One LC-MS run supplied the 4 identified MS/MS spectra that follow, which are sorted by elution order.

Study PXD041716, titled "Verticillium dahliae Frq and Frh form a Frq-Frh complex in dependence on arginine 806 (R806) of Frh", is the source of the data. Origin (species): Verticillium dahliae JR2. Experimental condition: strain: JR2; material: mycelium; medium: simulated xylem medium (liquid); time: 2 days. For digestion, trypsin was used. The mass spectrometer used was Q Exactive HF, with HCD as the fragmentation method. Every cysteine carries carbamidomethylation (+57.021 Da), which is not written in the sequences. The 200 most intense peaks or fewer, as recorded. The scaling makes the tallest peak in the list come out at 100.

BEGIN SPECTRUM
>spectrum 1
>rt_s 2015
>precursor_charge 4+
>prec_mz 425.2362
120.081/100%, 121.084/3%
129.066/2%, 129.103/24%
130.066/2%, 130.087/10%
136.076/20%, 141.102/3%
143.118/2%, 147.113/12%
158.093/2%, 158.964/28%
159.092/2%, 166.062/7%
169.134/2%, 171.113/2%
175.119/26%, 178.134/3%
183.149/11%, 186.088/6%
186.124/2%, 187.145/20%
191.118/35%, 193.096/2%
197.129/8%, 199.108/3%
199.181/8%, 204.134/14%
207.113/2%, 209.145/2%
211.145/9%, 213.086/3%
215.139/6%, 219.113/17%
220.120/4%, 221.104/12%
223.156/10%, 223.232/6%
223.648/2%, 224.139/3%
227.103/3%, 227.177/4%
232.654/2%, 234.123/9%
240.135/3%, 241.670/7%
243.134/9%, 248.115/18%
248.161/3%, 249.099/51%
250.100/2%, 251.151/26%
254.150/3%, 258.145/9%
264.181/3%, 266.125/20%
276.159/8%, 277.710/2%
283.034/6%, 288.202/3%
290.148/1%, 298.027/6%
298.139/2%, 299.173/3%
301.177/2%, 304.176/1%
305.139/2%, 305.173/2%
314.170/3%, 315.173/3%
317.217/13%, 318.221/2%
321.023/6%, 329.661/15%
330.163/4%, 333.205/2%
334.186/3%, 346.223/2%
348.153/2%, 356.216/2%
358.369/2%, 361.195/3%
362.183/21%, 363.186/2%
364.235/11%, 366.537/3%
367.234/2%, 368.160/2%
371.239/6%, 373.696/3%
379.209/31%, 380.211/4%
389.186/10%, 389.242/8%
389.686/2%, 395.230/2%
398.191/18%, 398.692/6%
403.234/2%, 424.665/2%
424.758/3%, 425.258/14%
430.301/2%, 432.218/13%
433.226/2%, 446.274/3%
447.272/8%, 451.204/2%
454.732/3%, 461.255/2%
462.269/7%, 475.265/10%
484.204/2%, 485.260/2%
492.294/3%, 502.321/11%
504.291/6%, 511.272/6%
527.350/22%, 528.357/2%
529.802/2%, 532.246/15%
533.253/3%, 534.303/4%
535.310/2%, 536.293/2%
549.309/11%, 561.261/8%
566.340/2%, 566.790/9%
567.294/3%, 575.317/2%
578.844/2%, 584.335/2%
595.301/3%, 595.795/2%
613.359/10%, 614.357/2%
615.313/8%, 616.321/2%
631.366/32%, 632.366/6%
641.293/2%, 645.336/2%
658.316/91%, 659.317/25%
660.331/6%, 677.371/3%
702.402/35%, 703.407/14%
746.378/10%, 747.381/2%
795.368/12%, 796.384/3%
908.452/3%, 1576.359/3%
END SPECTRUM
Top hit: QHILGQILHPEAADR (very likely)
Labelled peaks:
y1-NH3: 158.093
y1: 175.119
b2-H2O: 248.115
b2-NH3: 249.099
b2-NH3 iso1: 250.100
b2: 266.125
y2: 290.148
PEA internal: 298.139
LGQ internal: 299.173
y6(2+): 329.661
y6(2+) iso1: 330.163
b3-H2O: 361.195
b3-NH3: 362.183
b3-NH3 iso1: 363.186
HIL internal: 364.235
b3: 379.209
b3 iso1: 380.211
y7-H2O(2+): 389.186
y7-H2O(2+) iso1: 389.686
y7(2+): 398.191
y7(2+) iso1: 398.692
y4: 432.218
y8(2+): 454.732
b4-NH3: 475.265
PEAAD internal: 484.204
b4: 492.294
y9(2+): 511.272
b5: 549.309
y5: 561.261
y10-NH3(2+): 566.790
y10-NH3(2+) iso1: 567.294
y11-NH3(2+): 595.301
y6-NH3: 641.293
y6: 658.316
y6 iso1: 659.317
b6: 677.371
y7: 795.368
y8: 908.452

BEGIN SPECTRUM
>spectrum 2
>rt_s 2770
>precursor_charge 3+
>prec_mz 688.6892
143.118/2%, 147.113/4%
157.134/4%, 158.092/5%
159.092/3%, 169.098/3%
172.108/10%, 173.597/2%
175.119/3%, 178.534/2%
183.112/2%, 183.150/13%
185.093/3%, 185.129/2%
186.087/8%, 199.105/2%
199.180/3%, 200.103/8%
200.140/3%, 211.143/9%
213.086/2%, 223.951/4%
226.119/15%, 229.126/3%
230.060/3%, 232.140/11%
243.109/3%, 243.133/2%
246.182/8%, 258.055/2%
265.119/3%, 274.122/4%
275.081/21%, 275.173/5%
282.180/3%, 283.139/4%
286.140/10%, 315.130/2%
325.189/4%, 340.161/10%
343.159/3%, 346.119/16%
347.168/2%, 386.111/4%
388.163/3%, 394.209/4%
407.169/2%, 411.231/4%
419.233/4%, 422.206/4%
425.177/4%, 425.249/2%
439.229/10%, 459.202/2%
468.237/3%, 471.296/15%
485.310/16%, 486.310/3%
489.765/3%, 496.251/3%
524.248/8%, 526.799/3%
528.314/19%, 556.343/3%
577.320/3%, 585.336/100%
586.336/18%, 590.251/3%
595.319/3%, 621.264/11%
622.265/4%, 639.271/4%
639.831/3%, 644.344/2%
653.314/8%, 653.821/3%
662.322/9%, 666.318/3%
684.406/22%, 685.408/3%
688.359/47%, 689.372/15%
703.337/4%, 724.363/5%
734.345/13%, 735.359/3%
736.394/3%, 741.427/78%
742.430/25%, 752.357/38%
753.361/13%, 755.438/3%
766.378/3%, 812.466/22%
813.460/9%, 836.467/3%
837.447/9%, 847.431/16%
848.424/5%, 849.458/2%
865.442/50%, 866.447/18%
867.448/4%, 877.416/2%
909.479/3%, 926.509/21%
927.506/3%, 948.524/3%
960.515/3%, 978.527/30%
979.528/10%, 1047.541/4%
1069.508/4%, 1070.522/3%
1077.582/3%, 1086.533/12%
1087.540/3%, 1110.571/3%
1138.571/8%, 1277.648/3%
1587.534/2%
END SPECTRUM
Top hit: ETGHVDLLLCNAGVGGPQVK (near certain)
Labelled peaks:
y1: 147.113
NA-CO internal: 158.092
NA internal: 186.087
b2-H2O: 213.086
PQ internal: 226.119
NAG internal: 243.109
y2: 246.182
LC internal: 274.122
CN internal: 275.081
GPQ internal: 283.139
PQV internal: 325.189
GGPQ internal: 340.161
CNA internal: 346.119
LCN internal: 388.163
b4-H2O: 407.169
b4: 425.177
LCNA internal: 459.202
y4: 471.296
b9(2+): 489.765
a5: 496.251
b5: 524.248
y5: 528.314
y6: 585.336
y6 iso1: 586.336
b6-H2O: 621.264
b6-H2O iso1: 622.265
b6: 639.271
b12-H2O(2+): 653.314
b12-H2O(2+) iso1: 653.821
b12(2+): 662.322
y7: 684.406
y7 iso1: 685.408
a7: 724.363
b7-H2O: 734.345
y8: 741.427
y8 iso1: 742.430
b7: 752.357
b7 iso1: 753.361
y9: 812.466
a8: 837.447
b8-H2O: 847.431
b8: 865.442
b8 iso1: 866.447
b8 iso2: 867.448
y10-NH3: 909.479
y10: 926.509
y10 iso1: 927.506
b9-H2O: 960.515
b9: 978.527
b9 iso1: 979.528
y11-NH3: 1069.508
y11: 1086.533
y11 iso1: 1087.540
b10: 1138.571

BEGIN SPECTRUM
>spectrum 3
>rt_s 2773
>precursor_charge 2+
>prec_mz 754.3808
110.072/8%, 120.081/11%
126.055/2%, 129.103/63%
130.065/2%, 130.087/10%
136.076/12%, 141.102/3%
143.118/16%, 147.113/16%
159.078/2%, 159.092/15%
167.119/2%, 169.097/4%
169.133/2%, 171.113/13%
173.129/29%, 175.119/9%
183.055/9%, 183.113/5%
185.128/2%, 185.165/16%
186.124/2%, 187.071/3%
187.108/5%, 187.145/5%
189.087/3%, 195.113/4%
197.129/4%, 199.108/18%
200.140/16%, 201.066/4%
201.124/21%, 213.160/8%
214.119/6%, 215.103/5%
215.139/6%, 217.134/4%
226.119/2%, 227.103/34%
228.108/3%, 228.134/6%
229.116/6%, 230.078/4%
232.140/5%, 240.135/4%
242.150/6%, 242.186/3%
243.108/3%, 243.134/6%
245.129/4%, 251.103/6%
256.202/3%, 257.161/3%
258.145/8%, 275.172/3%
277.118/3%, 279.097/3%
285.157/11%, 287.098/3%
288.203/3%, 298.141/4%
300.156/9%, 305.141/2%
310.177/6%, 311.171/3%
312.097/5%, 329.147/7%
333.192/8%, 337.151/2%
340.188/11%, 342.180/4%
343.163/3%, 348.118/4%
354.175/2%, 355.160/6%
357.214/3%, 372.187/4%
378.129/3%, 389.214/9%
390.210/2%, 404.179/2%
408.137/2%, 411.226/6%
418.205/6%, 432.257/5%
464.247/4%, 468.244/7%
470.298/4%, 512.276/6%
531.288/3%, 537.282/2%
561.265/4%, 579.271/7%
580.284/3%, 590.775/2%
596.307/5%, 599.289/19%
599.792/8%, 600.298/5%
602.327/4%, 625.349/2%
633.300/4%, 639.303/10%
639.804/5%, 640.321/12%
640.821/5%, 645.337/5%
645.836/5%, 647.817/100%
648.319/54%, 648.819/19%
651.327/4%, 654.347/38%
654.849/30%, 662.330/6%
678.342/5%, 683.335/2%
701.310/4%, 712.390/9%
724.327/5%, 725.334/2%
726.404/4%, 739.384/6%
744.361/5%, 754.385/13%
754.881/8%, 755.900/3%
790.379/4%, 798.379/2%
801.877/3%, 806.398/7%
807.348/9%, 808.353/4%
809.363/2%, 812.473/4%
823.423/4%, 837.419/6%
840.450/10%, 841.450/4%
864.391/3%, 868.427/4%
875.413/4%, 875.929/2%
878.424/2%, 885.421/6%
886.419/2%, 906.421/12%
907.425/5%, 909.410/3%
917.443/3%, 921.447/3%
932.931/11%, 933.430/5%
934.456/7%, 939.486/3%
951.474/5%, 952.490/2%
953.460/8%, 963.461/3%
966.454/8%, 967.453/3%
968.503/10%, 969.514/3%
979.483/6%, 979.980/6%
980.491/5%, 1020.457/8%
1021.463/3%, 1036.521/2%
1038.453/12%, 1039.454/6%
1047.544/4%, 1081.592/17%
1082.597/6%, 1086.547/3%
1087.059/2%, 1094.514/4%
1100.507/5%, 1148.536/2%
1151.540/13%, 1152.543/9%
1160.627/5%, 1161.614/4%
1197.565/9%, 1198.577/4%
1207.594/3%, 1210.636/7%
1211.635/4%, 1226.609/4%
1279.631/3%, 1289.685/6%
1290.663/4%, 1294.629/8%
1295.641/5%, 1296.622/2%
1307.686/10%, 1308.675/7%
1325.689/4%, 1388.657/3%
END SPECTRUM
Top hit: DIKIEEENGFWK (very likely)
Labelled peaks:
Imm-F: 120.081
y1-H2O: 129.103
y1-NH3: 130.087
y1: 147.113
Imm-W: 159.092
a2: 201.124
b2: 229.116
y2: 333.192
b3-NH3: 340.188
b3: 357.214
b4: 470.298
y4: 537.282
y10(2+): 640.321
y10(2+) iso1: 640.821
y5: 651.327
y7: 909.410
b8-H2O: 953.460
y8: 1038.453
y8 iso1: 1039.454
y9: 1151.540
y9 iso1: 1152.543
y10: 1279.631
Probably co-isolated: SIPELQQSLTTYK (2+, m/z 754.41): y2 310.177, y3 411.226, y4 512.276, y6 712.390, y7 840.450, y8 968.503, y9 1081.592, y10 1210.636, y11 1307.686

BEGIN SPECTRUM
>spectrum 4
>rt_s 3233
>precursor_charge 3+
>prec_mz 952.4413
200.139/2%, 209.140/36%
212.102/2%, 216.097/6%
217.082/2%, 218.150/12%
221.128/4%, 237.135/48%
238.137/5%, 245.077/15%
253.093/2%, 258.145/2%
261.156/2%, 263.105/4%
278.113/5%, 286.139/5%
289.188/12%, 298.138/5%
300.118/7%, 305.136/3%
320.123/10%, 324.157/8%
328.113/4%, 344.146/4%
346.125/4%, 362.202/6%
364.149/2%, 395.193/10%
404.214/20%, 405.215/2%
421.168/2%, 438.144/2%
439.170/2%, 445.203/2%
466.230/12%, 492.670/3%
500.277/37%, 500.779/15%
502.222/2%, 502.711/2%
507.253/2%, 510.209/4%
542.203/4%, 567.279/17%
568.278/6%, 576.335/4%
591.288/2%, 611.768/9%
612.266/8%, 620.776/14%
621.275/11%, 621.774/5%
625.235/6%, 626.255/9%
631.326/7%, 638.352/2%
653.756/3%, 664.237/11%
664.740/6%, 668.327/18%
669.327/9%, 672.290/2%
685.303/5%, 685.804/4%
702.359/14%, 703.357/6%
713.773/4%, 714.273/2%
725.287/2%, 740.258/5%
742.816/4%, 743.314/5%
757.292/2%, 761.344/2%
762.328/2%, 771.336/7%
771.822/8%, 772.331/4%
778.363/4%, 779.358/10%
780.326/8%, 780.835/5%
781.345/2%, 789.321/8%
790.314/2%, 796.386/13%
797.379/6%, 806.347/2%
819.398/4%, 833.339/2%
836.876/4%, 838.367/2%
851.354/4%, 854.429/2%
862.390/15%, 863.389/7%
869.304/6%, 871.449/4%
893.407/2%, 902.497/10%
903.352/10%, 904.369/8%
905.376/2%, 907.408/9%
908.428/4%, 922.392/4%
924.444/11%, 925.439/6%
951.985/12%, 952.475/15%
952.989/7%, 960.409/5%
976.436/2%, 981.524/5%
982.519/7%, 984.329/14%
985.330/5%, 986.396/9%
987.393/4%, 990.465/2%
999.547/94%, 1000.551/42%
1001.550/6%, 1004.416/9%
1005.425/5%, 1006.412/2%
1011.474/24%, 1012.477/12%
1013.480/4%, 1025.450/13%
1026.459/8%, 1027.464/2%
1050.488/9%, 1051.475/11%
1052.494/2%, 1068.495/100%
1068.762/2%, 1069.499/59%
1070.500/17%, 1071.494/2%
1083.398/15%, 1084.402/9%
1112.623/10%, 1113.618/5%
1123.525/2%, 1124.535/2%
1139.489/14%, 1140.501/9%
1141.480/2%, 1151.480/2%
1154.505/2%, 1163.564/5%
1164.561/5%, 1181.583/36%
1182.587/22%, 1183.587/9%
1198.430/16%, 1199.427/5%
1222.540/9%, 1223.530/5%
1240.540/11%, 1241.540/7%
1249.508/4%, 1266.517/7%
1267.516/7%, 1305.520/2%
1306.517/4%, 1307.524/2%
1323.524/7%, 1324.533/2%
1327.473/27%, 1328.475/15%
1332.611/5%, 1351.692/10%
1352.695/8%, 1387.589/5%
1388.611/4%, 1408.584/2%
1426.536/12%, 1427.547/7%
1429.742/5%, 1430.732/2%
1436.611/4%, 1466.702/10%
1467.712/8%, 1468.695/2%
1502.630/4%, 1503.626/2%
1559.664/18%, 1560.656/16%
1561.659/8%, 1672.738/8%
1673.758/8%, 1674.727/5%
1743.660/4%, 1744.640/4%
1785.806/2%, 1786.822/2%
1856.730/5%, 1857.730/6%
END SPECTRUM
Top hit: HDWADDEDVDEVSTELPPTQTITNK (very likely)
Labelled peaks:
b2: 253.093
y2: 261.156
EDV internal: 344.146
y3: 362.202
b3: 439.170
b8(2+): 492.670
y9(2+): 500.277
y9(2+) iso1: 500.779
b4: 510.209
b9(2+): 542.203
y5: 576.335
b5: 625.235
PPTQTI internal: 638.352
b11(2+): 664.237
b11(2+) iso1: 664.740
b12(2+): 713.773
b12(2+) iso1: 714.273
b6: 740.258
b13(2+): 757.292
b7: 869.304
y8: 902.497
y9-H2O: 981.524
y9-NH3: 982.519
b8: 984.329
b8 iso1: 985.330
y9: 999.547
y9 iso1: 1000.551
y9 iso2: 1001.550
b9: 1083.398
b9 iso1: 1084.402
y10: 1112.623
y10 iso1: 1113.618
b10: 1198.430
b10 iso1: 1199.427
b11: 1327.473
b11 iso1: 1328.475
b12: 1426.536
b12 iso1: 1427.547
y13: 1429.742
b15: 1743.660
b16: 1856.730
b16 iso1: 1857.730